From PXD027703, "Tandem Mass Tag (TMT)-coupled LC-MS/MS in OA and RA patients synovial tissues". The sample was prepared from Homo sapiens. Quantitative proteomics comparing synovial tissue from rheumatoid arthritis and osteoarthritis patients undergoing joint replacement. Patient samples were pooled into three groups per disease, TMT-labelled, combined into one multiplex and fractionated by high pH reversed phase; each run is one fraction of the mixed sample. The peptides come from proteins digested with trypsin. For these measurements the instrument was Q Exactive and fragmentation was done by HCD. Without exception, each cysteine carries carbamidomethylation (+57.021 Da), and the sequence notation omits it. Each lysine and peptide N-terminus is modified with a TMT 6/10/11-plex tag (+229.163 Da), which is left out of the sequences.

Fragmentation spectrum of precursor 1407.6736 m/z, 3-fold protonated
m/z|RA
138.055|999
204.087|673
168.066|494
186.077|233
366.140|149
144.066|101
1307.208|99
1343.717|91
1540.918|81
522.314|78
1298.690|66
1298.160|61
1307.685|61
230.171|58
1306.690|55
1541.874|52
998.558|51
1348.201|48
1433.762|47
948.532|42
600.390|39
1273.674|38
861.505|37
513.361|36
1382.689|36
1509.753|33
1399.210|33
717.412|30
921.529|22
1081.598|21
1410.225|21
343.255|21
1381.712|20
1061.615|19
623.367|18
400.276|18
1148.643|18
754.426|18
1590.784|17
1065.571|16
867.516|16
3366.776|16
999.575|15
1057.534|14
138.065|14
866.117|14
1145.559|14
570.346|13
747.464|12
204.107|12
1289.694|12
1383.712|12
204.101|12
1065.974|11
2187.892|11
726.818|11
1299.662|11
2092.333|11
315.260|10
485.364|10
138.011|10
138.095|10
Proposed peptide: LGLSFNSISAVDNGSLANTPHLR carrying about 1607 Da of N-glycan of unsettled composition, taking the precursor as the M+2 isotope peak
Match confidence: 90%
Observed mass: 4219.999 Da
Fragment ions: ox HexNAc fragment at 138.055, ox HexNAc fragment at 144.066, ox HexNAc-2H2O at 168.066, ox HexNAc-H2O at 186.077, ox HexNAc at 204.087, tag ion at 230.171, a(1) at 315.260, b(1) at 343.255, ox HexHexNAc at 366.140, b(2) at 400.276, a(3) at 485.364, b(3) at 513.361, y(4) at 522.314, b(4) at 600.390, y(5) at 623.367, b(5) at 747.464, b(6) at 861.505, y(8) at 921.529, b(7) at 948.532, b(8) at 1061.615, y(10) at 1065.571, b(9) at 1148.643, Y0++ at 1306.690, b(12) at 1433.762, Y3++ at 1590.784